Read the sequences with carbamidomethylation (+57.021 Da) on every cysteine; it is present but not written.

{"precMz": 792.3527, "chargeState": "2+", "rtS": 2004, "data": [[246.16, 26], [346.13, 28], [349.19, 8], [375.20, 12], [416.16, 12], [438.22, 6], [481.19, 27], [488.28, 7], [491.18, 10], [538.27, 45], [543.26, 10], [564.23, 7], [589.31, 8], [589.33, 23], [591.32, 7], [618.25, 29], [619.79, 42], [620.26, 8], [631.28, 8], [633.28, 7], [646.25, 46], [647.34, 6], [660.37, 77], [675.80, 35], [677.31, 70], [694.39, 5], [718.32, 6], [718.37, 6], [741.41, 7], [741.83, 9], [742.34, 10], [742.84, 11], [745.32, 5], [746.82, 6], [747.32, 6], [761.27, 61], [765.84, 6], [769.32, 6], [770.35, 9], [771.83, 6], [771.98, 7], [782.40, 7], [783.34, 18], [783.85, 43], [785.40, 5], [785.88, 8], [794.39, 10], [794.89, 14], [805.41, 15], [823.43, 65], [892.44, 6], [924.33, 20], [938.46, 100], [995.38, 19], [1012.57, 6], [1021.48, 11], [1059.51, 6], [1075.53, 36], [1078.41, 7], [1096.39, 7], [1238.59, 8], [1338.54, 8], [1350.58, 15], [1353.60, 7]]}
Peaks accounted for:
  246.16 y2 +AR
  375.20 y3 +E
  488.28 y4 +I
  589.33 y5 +T
  660.37 y6 +A
  823.43 y7 +Y
  938.46 y8 +D
  1075.53 y9 +H
  538.27 y9++
  1238.59 y10 +Y
  619.79 y10++
  1353.60 y11 +D
  677.31 y11++
  741.83 y12++ +E
  346.13 b3 +TED
  646.25 b5 +YH
  761.27 b6 +D
  924.33 b7 +Y
  995.38 b8 +A
  1338.54 b11 +TIE
  805.41 y7-H2O
  491.18 b4-H2O
  1078.41 b9-H2O
  618.25 a5
  783.34 p-H2O++
  783.85 p-NH3++
  416.16 internal-DYH
  742.34 y12++ isotope
  742.84 y12++ 2nd isotope
Matches:
- TEDYHDYATIEAR (confident, 99%)
PTMs: none; Calculated monoisotopic mass: 1582.6900 Da; Error: +0.6 ppm; Intensity explained: 74%; Cleavages seen: 11 of 12; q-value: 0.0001; Order not fixed by the main ion series: A12-R13

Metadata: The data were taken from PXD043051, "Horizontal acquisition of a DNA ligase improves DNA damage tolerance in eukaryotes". Biological source: Adineta vaga. Conditions of this sample: material: whole animal soluble protein extract. Proteins were digested with trypsin. The spectra were recorded on timsTOF Pro.